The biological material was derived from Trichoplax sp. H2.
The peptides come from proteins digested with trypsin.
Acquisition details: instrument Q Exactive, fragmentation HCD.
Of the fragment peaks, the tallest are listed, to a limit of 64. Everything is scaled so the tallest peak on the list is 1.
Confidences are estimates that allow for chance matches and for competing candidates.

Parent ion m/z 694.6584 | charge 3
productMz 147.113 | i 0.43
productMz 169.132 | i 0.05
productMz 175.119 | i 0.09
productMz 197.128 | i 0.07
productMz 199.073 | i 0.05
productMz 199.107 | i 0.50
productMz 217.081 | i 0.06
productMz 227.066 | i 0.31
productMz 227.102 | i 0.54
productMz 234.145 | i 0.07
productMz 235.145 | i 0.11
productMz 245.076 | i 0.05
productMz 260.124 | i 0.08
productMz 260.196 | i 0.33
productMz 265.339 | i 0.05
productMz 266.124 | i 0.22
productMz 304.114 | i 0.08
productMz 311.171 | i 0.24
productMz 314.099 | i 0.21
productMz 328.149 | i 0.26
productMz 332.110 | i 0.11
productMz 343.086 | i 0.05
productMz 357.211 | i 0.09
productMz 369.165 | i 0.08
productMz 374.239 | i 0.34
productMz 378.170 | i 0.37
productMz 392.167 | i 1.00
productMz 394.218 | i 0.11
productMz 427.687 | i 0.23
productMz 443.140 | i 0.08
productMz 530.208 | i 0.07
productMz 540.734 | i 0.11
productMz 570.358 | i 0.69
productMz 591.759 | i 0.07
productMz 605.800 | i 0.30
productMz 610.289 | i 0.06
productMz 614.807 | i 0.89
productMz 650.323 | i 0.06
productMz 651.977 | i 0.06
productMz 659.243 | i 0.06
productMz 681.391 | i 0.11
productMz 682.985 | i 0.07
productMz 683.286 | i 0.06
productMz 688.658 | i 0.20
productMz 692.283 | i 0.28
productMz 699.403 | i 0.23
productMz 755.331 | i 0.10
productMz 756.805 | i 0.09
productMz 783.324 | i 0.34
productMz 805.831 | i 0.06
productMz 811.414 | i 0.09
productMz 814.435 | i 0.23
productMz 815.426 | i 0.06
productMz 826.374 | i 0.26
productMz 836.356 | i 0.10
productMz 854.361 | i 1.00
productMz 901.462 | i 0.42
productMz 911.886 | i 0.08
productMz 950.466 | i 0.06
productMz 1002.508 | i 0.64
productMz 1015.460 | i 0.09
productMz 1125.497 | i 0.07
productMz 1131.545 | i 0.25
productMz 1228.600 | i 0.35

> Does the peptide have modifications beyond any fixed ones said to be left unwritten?
Yes. To report: acetylation on the N-terminus.

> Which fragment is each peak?
147.11 is y1 +K; 260.20 is y2 +L; 374.24 is y3 +N; 570.36 is y5 +PV; 699.40 is y6 +E; 814.44 is y7 +D; 901.46 is y8 +S; 1002.51 is y9 +T; 1131.55 is y10 +E; 1228.60 is y11 +P; 614.81 is y11 2+; 650.32 is y12 2+ +A; 811.41 is y15 2+ +KGH; 245.08 is b2 +(ac)-SD; 332.11 is b3 +S; 783.32 is b7; 392.17 is b7 2+; 854.36 is b8 +A; 427.69 is b8 2+; 540.73 is b10 2+ +PE; 692.28 is b13 2+ +TSD; 756.81 is b14 2+ +E; 911.89 is b17 2+ +PVN; 357.21 is y3-NH3; 681.39 is y6-H2O; 605.80 is y11-H2O 2+; 227.07 is b2-H2O; 314.10 is b3-H2O; 443.14 is b4-H2O; 836.36 is b8-H2O; 683.29 is b13-H2O 2+; 217.08 is a2; 304.11 is a3; 755.33 is a7; 688.66 is parent-H2O 3+; 169.13 is int PV-CO; 197.13 is int PV; 199.11 is int PE-CO; 227.10 is int PE; 266.12 is int GHA; 311.17 is int PVN; 328.15 is int PET; 394.22 is int KGHA; 530.21 is int PETSD

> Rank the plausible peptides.
(ac)-SDSEKGHAPETSDEPVNLK [0.99]

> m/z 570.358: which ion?
Ion: y5. m/z: 570.358. Corresponds to the last 5 residues (PVNLK), charge 1+.

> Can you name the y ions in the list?
y1, y2, y3, y5, y6, y7, y8, y9, y10, y11, y12 and y15.

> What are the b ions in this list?
b2, b3, b7, b8, b10, b13, b14 and b17.

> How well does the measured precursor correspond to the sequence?
Expected m/z 694.6589; deviation -0.7 ppm.